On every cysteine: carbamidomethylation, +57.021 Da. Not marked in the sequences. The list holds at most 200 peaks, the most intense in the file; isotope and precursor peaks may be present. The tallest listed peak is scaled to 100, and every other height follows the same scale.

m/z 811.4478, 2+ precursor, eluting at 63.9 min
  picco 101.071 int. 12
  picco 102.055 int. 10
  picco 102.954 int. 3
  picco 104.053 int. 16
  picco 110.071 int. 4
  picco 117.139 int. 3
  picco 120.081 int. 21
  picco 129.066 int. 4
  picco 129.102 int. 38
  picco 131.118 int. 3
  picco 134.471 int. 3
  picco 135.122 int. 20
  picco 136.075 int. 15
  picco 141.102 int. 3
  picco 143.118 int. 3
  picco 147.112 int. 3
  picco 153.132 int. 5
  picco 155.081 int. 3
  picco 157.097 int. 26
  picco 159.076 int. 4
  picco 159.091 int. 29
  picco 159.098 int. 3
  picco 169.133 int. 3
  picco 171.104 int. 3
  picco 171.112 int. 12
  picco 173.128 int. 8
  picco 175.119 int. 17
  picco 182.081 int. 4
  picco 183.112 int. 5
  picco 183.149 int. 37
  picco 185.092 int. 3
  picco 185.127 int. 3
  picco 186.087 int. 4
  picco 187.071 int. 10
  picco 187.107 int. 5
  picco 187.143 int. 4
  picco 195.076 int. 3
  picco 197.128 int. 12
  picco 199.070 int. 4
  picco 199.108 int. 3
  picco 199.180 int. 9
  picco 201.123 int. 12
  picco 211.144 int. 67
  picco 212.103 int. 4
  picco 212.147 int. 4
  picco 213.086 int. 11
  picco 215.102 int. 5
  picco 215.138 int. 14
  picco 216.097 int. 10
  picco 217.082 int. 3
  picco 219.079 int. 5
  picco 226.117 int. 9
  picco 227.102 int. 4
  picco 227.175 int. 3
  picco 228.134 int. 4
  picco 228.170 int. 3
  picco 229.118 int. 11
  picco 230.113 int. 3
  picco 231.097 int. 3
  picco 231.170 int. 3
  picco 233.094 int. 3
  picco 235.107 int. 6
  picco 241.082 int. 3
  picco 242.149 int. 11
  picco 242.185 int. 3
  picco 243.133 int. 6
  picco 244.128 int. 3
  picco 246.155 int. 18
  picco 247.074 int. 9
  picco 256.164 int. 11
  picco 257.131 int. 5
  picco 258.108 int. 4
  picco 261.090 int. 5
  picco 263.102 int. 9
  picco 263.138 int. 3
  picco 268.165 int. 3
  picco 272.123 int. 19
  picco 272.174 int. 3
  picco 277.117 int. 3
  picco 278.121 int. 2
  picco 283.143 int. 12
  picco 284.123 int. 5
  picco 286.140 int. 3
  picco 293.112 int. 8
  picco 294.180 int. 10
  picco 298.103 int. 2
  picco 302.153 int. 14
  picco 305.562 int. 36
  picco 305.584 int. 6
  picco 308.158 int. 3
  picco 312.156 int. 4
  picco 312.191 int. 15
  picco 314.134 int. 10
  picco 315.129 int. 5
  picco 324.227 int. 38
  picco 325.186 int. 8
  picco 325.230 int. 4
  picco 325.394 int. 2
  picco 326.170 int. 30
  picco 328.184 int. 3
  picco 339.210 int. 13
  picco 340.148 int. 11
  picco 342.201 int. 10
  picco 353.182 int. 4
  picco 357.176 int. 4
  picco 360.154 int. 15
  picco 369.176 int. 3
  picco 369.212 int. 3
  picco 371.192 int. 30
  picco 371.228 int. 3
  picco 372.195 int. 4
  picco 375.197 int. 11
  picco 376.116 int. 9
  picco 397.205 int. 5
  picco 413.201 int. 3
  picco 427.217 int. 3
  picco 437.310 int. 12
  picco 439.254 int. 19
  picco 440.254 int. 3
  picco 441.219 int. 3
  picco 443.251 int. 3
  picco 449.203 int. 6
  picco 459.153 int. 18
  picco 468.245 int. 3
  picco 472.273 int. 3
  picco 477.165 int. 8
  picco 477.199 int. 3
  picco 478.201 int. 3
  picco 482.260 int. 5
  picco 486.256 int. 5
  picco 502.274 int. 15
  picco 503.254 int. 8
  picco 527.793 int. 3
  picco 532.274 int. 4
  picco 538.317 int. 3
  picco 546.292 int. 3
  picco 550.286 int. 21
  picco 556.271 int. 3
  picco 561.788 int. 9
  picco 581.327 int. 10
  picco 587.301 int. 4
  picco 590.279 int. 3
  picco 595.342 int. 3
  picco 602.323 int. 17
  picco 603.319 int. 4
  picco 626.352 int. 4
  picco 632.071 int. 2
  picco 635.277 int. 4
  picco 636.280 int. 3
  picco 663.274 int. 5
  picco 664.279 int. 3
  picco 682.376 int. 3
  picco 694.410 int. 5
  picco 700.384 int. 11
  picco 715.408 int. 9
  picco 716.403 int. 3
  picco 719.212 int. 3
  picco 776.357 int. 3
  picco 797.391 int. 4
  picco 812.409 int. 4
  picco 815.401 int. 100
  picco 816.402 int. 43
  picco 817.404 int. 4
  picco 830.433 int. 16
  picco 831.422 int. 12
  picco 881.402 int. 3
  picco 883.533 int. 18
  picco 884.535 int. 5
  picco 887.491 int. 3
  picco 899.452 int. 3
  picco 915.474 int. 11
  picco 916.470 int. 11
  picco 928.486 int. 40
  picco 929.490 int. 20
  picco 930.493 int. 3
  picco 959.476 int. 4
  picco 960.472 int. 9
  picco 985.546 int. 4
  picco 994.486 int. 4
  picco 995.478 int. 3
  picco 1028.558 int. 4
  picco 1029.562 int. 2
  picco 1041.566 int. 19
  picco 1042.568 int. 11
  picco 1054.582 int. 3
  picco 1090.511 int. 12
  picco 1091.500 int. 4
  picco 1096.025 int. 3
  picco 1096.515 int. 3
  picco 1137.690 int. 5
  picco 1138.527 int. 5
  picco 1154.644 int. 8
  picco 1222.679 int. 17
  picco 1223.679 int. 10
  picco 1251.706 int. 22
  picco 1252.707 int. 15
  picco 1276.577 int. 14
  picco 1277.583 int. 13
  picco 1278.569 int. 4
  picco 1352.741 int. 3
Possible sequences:
1. VGVDPLIIPTDYWK[Label:13C(6)] (0.99)
Modifications: a heavy SILAC label on K14 | Formula: C72[13C]6H118N16O21 | Calculated mass: 1620.8859 Da | Mass error: -3.0 ppm | Intensity explained: 39% | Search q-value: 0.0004 | Species: Mus musculus | Neutral mass: 1620.881 Da
Assigned peaks:
129.102 → a2
135.122 → y1-H2O
136.075 → Imm-Y
153.132 → y1
157.097 → b2
159.091 → Imm-W
228.170 → a3
256.164 → b3
272.123 → int(GVD)
294.180 → int(IPT-H2O)
312.156 → int(VDP)
312.191 → int(IPT)
314.134 → int(PTD)
324.227 → int(PLI)
325.230 → int(PLI) M+1
326.170 → int(DPL)
339.210 → y2
353.182 → b4-H2O
369.176 → int(GVDP)
371.192 → b4
372.195 → b4 M+1
427.217 → int(IPTD)
437.310 → int(PLII)
439.254 → int(DPLI)
440.254 → int(DPLI) M+1
468.245 → b5
477.199 → int(PTDY)
502.274 → y3
581.327 → b6
626.352 → y10(2+)
663.274 → int(PTDYW)
664.279 → int(PTDYW) M+1
694.410 → b7
797.391 → y6-H2O
815.401 → y6
816.402 → y6 M+1
817.404 → y6 M+2
928.486 → y7
929.490 → y7 M+1
930.493 → y7 M+2
1041.566 → y8
1042.568 → y8 M+1
1154.644 → y9
1251.706 → y10
1252.707 → y10 M+1

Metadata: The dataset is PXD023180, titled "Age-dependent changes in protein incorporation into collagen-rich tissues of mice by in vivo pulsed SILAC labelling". The specimen is from Mus musculus. Sample details: treatment: pulsed SILAC heavy lysine diet. Protease for the digest: trypsin. The fragments were produced by HCD.